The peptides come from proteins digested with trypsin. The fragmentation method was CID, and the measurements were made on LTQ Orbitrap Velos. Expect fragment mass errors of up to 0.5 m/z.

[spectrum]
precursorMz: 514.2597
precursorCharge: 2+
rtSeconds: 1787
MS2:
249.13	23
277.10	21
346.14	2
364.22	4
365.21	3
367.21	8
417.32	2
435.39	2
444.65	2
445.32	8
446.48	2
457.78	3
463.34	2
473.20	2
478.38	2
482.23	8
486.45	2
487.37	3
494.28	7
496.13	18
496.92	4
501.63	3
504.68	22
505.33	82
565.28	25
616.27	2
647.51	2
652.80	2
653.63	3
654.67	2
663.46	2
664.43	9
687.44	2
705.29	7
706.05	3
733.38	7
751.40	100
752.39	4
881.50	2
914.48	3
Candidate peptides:
1. LYSVAEAM[Oxidation]K	near certain, 99%
Formula: C45H74N10O15S
Monoisotopic mass: 1026.5056 Da
Error: -0.7 ppm
Backbone bonds with an ion: 7 of 8
Observed mass: 1026.505 Da
Residues the ladder does not order: A7-M8
Peak annotations: 365.21 = y3 +AM[Oxidation]K; 494.28 = y4 +E; 565.28 = y5 +A; 664.43 = y6 +V; 751.40 = y7 +S; 914.48 = y8 +Y; 457.78 = y8++; 364.22 = b3 +LYS; 463.34 = b4 +V; 663.46 = b6 +AE; 881.50 = b8 +AM[Oxidation]; 733.38 = y7-H2O; 367.21 = y7-H2O++; 445.32 = b4-H2O; 249.13 = a2; 277.10 = b2 or y2-NH3; 505.33 = p-H2O++; 446.48 = b4-H2O isotope; 752.39 = y7 isotope